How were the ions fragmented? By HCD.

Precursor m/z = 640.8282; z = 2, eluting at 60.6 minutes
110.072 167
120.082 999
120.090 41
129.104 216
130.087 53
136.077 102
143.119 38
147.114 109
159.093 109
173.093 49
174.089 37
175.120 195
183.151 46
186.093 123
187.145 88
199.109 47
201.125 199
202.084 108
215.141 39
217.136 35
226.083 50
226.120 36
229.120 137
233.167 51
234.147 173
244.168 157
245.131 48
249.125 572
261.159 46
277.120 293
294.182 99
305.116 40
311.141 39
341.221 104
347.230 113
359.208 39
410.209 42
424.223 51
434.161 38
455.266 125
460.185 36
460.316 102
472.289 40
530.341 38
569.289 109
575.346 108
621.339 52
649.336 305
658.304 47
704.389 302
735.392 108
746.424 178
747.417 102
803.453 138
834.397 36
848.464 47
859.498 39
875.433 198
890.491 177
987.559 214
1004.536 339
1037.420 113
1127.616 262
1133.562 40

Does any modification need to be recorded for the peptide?
None to report.

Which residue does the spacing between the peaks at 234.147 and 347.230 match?
gap=113.083; residue=leucine or isoleucine (L/I); residue mass=113.084

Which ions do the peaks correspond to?
y1 +K = 147.114 | y2 +S = 234.147 | y3 +L = 347.230 | y4 +I = 460.316 | y5 +D = 575.346 | y6 +E = 704.389 | y7 +V = 803.453 | y8 +S = 890.491 | y9 +N = 1004.536 | y10 +E = 1133.562 | b2 +FE = 277.120 | y1-H2O = 129.104 | y1-NH3 = 130.087 | b4-H2O = 460.185 | a2 = 249.125 | internal-NS-CO = 174.089 | internal-LS = 201.125 | internal-NS = 202.084 | internal-VE = 229.120 | imm. F = 120.082

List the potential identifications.
* FENSVEDILSK - confident